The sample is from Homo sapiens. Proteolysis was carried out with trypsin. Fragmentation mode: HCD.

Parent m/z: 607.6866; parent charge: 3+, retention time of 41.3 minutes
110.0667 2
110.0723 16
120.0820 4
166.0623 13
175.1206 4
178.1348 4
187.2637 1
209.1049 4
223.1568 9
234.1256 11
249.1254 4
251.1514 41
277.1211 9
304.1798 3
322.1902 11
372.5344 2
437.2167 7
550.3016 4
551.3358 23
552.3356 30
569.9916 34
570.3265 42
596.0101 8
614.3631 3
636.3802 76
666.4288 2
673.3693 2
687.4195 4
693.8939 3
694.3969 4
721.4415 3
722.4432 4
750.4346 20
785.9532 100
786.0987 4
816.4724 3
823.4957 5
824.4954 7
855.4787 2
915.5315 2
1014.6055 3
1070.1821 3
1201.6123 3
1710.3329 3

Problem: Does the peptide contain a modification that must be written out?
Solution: No, nothing to report.

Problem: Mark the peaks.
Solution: 175.1206 is y1 +R | 687.4195 is y6 | 816.4724 is y7 +E | 915.5315 is y8 +V | 1014.6055 is y9 +V | 636.3802 is y11 2+ +TR | 693.8939 is y12 2+ +D | 750.4346 is y13 2+ +L | 785.9532 is y14 2+ +A | 569.9916 is y15 3+ +H | 251.1514 is b2 +LH | 322.1902 is b3 +A | 550.3016 is b5 +LD | 304.1798 is b3-H2O | 223.1568 is a2 | 209.1049 is int HA | 437.2167 is int HALD | 110.0723 is H immonium | 570.3265 is y15 3+ 13C | 694.3969 is y12 2+ 13C

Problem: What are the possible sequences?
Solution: LHALDTRVVELTQGLR
ID confidence: confident